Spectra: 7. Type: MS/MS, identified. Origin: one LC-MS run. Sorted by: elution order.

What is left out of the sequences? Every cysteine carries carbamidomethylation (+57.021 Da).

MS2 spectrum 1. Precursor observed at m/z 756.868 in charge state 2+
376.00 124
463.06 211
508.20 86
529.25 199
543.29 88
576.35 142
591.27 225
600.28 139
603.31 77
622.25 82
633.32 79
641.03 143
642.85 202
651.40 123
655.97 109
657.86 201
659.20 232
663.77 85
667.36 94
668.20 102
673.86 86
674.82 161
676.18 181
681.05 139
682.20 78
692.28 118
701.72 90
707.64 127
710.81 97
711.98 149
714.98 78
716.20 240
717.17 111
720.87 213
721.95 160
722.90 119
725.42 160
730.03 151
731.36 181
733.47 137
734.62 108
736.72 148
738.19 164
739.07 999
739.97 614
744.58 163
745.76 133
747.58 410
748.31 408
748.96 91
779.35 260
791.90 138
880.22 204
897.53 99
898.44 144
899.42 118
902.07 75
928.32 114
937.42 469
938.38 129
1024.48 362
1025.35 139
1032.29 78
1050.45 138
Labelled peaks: {"y4": 463.06, "y6": 591.27, "y7": 692.28, "y8": 779.35, "y10": 937.42, "y11": 1024.48, "y13²⁺": 642.85, "b5": 576.35, "b6": 633.32, "b11": 1050.45, "prec-H2O²⁺": 747.58, "y10 iso1": 938.38, "y11 iso1": 1025.35}
Hits:
- LDFLSGTSTGASNSR: 0.99
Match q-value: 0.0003
Neutral mass: 1511.721 Da
Order not shown by the fragments: L1-D2, F3-L4, G10-A11, S12-R15

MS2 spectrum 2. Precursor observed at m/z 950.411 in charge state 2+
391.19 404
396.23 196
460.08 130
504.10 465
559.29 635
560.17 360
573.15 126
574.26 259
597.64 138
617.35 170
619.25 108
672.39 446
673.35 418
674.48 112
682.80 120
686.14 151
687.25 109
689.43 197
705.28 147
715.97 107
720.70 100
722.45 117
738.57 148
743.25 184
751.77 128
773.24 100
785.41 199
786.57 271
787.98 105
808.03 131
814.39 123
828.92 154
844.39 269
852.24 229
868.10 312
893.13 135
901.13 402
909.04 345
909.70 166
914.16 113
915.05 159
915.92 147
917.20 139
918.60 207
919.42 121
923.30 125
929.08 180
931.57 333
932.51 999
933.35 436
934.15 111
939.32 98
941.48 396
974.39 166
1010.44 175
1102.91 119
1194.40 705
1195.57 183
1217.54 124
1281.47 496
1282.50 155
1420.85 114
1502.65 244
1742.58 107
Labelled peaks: {"y10": 1194.40, "y10²⁺": 597.64, "y11": 1281.47, "y15²⁺": 844.39, "y16²⁺": 901.13, "b6": 619.25, "b8-H2O": 785.41, "prec-H2O²⁺": 941.48, "y10 iso1": 1195.57, "y11 iso1": 1282.50}
Hits:
- VLGEGYSPDDEEDM[+15.9949]TVK: 0.99
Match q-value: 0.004
Neutral mass: 1898.807 Da
Order not shown by the fragments: G3-Y6, P8-K17

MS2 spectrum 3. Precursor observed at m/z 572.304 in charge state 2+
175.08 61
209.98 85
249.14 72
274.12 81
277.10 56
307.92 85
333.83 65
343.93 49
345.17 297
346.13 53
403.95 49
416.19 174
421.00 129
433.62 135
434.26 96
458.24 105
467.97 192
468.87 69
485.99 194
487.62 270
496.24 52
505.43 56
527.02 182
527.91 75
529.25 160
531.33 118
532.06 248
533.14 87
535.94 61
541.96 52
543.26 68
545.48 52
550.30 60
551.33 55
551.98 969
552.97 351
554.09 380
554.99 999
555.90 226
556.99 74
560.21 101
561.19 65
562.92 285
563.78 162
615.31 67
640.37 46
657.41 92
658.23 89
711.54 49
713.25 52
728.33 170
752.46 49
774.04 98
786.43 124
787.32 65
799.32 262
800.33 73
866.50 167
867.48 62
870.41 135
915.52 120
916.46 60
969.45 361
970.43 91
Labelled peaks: {"y1": 175.08, "y2": 274.12, "y3": 345.17, "y4": 416.19, "y5": 529.25, "y6": 657.41, "y7": 786.43, "y8": 915.52, "y8²⁺": 458.24, "b5": 615.31, "b6": 728.33, "b7": 799.32, "b8": 870.41, "b9": 969.45, "y6-NH3": 640.37, "y7 iso1": 787.32, "b7 iso1": 800.33, "y8 iso1": 916.46, "b9 iso1": 970.43}
Hits:
- DLEEQLAAVR: 0.99
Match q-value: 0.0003
Neutral mass: 1142.593 Da
Order not shown by the fragments: D1-L2

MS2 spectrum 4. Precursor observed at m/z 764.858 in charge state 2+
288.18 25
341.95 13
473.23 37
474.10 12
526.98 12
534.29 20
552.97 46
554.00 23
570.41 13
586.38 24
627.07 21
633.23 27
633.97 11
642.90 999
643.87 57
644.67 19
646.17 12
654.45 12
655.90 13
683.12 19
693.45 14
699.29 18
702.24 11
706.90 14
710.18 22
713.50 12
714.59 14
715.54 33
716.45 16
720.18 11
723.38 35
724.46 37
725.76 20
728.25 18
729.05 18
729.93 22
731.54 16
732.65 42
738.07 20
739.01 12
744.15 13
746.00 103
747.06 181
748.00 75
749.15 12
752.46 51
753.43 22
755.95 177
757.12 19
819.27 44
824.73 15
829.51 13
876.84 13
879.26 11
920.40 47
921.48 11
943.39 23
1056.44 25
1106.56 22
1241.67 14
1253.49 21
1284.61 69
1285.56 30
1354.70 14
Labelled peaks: {"y2": 288.18, "y5": 633.23, "y7": 819.27, "y8": 920.40, "y10": 1106.56, "y11": 1253.49, "b6": 710.18, "prec-H2O²⁺": 755.95, "y8 iso1": 921.48}
Hits:
- QFFGETGEVMDIR: 0.90
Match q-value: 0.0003
Neutral mass: 1527.701 Da
Order not shown by the fragments: Q1-F2, G4-E5, G7-E8, V9-D11, I12-R13

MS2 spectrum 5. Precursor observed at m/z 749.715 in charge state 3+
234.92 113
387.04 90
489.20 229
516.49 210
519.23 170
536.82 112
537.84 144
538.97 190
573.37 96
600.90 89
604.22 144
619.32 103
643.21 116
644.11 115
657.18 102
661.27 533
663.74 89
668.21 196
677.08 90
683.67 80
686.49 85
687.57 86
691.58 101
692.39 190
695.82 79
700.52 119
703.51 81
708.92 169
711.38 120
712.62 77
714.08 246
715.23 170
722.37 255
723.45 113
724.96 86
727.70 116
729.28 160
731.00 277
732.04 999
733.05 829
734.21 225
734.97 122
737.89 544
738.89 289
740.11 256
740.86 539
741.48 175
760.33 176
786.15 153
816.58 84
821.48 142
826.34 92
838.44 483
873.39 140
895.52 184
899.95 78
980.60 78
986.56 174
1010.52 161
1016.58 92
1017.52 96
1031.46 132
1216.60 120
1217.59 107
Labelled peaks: {"y5": 519.23, "y16²⁺": 760.33, "b6": 729.28, "b15²⁺": 786.15, "b6-H2O": 711.38, "y11²⁺ or b9²⁺": 516.49, "y17²⁺ or b7": 816.58, "y11 or b9": 1031.46, "y13 or b11": 1216.60}
Hits:
- LLNFQLSNTANPSLGSASEAGR: 0.90
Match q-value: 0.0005
Neutral mass: 2246.123 Da
Order not shown by the fragments: L1-L6, S7-G15, S16-A17, S18-R22

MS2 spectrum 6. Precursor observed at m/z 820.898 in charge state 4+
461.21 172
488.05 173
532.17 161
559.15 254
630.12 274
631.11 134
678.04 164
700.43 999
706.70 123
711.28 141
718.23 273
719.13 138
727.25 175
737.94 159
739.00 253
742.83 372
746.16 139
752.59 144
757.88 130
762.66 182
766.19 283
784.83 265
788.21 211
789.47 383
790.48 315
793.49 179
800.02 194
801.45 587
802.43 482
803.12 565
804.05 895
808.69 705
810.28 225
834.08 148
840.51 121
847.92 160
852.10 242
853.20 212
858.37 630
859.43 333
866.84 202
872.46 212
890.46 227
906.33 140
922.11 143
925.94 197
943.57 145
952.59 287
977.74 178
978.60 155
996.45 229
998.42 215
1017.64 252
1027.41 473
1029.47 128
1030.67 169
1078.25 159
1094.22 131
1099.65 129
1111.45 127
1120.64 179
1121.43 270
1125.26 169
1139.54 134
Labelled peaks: {"y5": 461.21, "y6": 532.17, "y8": 718.23, "y9": 789.47, "y10": 890.46, "y12": 1120.64, "y17²⁺": 801.45, "y18²⁺": 852.10, "b5": 488.05, "b6": 559.15, "b7": 630.12, "b9": 858.37, "b17²⁺": 840.51, "b8-H2O": 727.25, "b7 iso1": 631.11, "y8 iso1": 719.13, "b9 iso1": 859.43}
Hits:
- [+42.0106]-STDAAAADIPVPQVEATADPVVETTADAAAGDAK: 0.90
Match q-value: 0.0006
Neutral mass: 3279.563 Da
Order not shown by the fragments: S1-A5, D8-I9, P10-A16, A18-V22, E23-T24, D27-A28, A30-K34

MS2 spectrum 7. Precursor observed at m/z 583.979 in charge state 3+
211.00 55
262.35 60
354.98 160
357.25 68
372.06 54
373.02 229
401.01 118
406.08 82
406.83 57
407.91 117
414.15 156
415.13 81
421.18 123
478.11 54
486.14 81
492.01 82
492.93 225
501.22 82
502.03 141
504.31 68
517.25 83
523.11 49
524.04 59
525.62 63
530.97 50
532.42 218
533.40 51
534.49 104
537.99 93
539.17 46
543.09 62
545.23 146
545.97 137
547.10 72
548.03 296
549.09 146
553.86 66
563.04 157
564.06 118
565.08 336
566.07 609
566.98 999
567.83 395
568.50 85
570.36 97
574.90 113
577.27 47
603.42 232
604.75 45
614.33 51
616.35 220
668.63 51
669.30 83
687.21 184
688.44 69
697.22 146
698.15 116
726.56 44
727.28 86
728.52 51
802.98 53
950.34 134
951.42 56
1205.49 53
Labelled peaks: {"y3": 357.25, "y4": 414.15, "y5": 545.23, "y6": 616.35, "y7": 687.21, "y8²⁺": 401.01, "y10²⁺": 492.93, "y12²⁺": 614.33, "b4": 523.11, "b8": 950.34, "b9²⁺": 532.42, "b11": 1205.49, "b11²⁺": 603.42, "b12²⁺": 668.63, "b13²⁺": 697.22, "b8 iso1": 951.42}
Hits:
- FIFDQDIAIAAMGPIK: 0.90
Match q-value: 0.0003
Neutral mass: 1748.915 Da
Order not shown by the fragments: F1-D4, Q5-D6, I7-A8, P14-K16

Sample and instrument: Proteins were cut into peptides with trypsin. How were the ions fragmented? By CID. Fragment m/z values are accurate only to about 0.5.